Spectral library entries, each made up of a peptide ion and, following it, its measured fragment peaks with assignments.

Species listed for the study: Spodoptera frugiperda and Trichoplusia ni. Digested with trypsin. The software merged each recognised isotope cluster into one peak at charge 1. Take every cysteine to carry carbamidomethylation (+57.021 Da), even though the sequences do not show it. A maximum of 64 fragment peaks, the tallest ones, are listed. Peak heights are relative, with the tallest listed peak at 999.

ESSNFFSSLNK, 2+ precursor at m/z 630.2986
120.081 184 immonium F
126.055 47
129.103 226 y(1)-H2O
130.086 55 y(1)-NH3
136.076 413
141.102 121
147.113 161 y(1)
169.097 184
171.076 119
173.128 108 internal-SL-CO
175.119 76
178.213 187
189.087 129 a(2)
199.072 66 b(2)-H2O
201.124 58 internal-SL
202.082 72 internal-SN
217.082 64 b(2)
226.120 53
244.129 62 y(2)-NH3
244.166 63
261.156 300 y(2)
270.146 50
286.104 132 b(3)-H2O
288.203 169
299.140 217
304.129 127
337.113 52
354.142 48
372.152 127
374.218 132
400.149 220 b(4)-H2O
409.220 154
461.276 243 y(4)
497.231 66
502.197 64
508.288 261
520.209 47
547.215 486 b(5)-H2O
548.303 747 y(5)
603.285 309
607.359 130
649.265 51
690.397 427
695.376 999 y(6)
708.403 123
750.354 554
780.873 49
789.462 193
807.471 112
842.442 611 y(7)
891.461 66
896.397 120
913.419 738
917.455 61
934.467 60
956.484 220 y(8)
973.485 67
984.453 177
985.461 189
1026.519 64
1043.516 410 y(9)
1081.506 879
1130.533 68
1387.660 79
P(correct): 99%

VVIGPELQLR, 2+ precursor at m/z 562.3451
120.081 13
127.087 13 internal-GP-CO
155.082 15 internal-GP
171.115 21 internal-IG
171.149 305 a(2)
175.119 34 y(1)
185.166 28 internal-VI-CO
199.144 287 b(2)
213.160 17 internal-VI
227.103 14 internal-PE
267.207 12
270.182 18 internal-VIG
284.124 13 internal-GPE
288.203 18 y(2)
312.229 15 b(3)
369.252 13 b(4)
397.208 11 internal-IGPE
416.260 32 y(3)
475.006 11
529.346 98 y(4)
640.366 10
658.390 70 y(5)
755.442 669 y(6)
795.432 22 y(7)-NH3
812.464 999 y(7)
908.515 19 y(8)-NH3
925.547 794 y(8)
1024.617 43 y(9)
P(correct): 99%

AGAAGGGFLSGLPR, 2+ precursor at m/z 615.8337
120.081 35 immonium F
129.066 44 b(2)
129.102 17
136.076 32
153.325 20
155.081 124
164.172 20
200.104 333 b(3)
223.547 23
226.871 26
243.145 47 a(4)
246.574 22
247.108 30
257.124 37 internal-GAAG
271.141 25 b(4)
272.172 127 y(2)
337.187 45
428.840 26
442.275 39 y(4)
529.310 215 y(5)
571.271 26
606.834 45 precursor-H2O 2+
638.277 28
642.398 175 y(6)
651.384 32
687.135 27
780.424 96
789.447 71
846.484 142 y(8)
903.506 378 y(9)
960.525 999 y(10)
1031.570 241 y(11)
1047.553 38
P(correct): 99%

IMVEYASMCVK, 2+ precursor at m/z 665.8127
120.081 69
129.103 124 y(1)-H2O
130.086 25 y(1)-NH3
136.076 50 immonium Y
147.113 58 y(1)
155.118 67
166.087 744
169.134 366
183.113 110
201.123 91 internal-VE-CO
203.121 96 internal-MV-CO
217.137 726 a(2)
226.119 49
229.119 113 internal-VE
230.085 111
231.116 55 internal-MV
244.130 44
245.132 517 b(2)
246.182 50 y(2)
247.111 377
261.156 143
267.117 61
286.119 47
295.111 62
344.200 54 b(3)
360.160 62 internal-MVE
392.183 43 internal-VEY
394.178 120
406.213 188 y(3)
409.190 64
442.180 35
447.219 285
463.229 25
523.221 23 internal-MVEY
537.255 127 y(4)
558.249 43
559.245 51
576.266 256
591.286 30
601.335 39
624.285 283 y(5)
675.330 135
677.308 24 y(6)-H2O
695.322 330 y(6)
717.389 42
772.347 22
789.373 332
835.428 38
858.382 664 y(7)
892.450 39
936.444 408
969.427 105
987.430 638 y(8)
989.497 57
1045.564 96
1066.487 41
1079.601 39
1083.511 999
1086.496 844 y(9)
1166.556 39
1217.539 182 y(10)
1230.547 35
1265.619 111
1330.675 367
P(correct): 99%

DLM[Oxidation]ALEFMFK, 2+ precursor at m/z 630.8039
120.081 157 immonium F
129.102 101 y(1)-H2O
136.076 120
147.112 123 y(1)
163.665 124
166.088 135
178.209 155
201.123 999 a(2)
222.127 145
229.119 248 b(2)
294.183 261 y(2)
339.657 136
376.154 476 b(3)
425.219 141 y(3)
450.891 143
572.293 168 y(4)
701.335 279 y(5)
885.452 826 y(7)
968.506 165
P(correct): 99%